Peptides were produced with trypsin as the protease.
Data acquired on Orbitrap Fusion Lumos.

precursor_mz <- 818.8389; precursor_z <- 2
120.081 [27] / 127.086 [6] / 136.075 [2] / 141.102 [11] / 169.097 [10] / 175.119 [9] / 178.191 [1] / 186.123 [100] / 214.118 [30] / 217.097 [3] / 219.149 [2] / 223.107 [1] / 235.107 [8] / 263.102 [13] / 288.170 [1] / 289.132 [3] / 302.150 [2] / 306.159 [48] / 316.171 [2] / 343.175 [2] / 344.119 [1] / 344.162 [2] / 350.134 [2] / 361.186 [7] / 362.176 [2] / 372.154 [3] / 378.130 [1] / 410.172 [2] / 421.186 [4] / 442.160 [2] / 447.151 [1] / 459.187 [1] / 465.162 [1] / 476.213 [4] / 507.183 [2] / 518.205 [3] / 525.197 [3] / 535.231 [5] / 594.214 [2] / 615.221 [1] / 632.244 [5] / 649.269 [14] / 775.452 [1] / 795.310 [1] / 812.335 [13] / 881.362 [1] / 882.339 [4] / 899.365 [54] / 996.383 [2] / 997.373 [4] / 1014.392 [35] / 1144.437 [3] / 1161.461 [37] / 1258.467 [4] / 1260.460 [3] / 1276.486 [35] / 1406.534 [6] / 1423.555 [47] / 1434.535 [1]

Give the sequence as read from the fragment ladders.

The neutral mass is 1635.663 Da for the 2+ precursor at m/z 818.8389.

Series: y; read from: C-terminus; start: water plus a proton (19.018):
y1 175.119: +156.101 = R
y2 306.159: +131.040 = M
y3 421.186: +115.027 = D
y4 535.231: +114.045 = N
y5 649.269: +114.038 = N
y6 812.335: +163.066 = Y
y7 899.365: +87.030 = S
y8 1014.392: +115.027 = D
y9 1161.461: +147.069 = F
y10 1276.486: +115.025 = D
y11 1423.555: +147.069 = F
MH+ - last y ion: 213.12 = a mass that would fit G + R, or N + V

The b series goes from the N-terminus, and its starting value is a proton (1.007):
b2 214.118: +213.111 = a mass that would fit G + R, or N + V
b3 361.186: +147.068 = F
b4 476.213: +115.027 = D

Sequence with mass gaps: [213.111]FDFDSYNNDMR.

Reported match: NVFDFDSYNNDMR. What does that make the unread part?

The gap of 213.111 is NV, calculated 213.111.
Whole peptide: calculated 1635.662 Da, measured 1635.663.

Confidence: firm, 99%
Matched peaks:
| m/z | ion |
|---|---|
| 175.12 | y1 |
| 306.16 | y2 |
| 421.19 | y3 |
| 535.23 | y4 |
| 649.27 | y5 |
| 812.34 | y6 |
| 899.37 | y7 |
| 1014.39 | y8 |
| 1161.46 | y9 |
| 1276.49 | y10 |
| 1423.56 | y11 |
| 214.12 | b2 |
| 361.19 | b3 |
| 476.21 | b4 |
| 289.13 | y2-NH3 |
| 518.21 | y4-NH3 |
| 632.24 | y5-NH3 |
| 795.31 | y6-NH3 |
| 881.36 | y7-H2O |
| 882.34 | y7-NH3 |
| 996.38 | y8-H2O |
| 997.37 | y8-NH3 |
| 1144.44 | y9-NH3 |
| 1258.47 | y10-H2O |
| 1406.53 | y11-NH3 |
| 343.18 | b3-H2O |
| 344.16 | b3-NH3 |
| 459.19 | b4-NH3 |
| 186.12 | a2 |
| 235.11 | int. FD-CO |
| 263.10 | int. FD |
| 344.12 | int. NND |
| 350.13 | int. FDS |
| 378.13 | int. DFD |
| 410.17 | int. FDF |
| 465.16 | int. DFDS |
| 507.18 | int. YNND |
| 525.20 | int. FDFD |
| 120.08 | immonium F |
| 136.08 | immonium Y |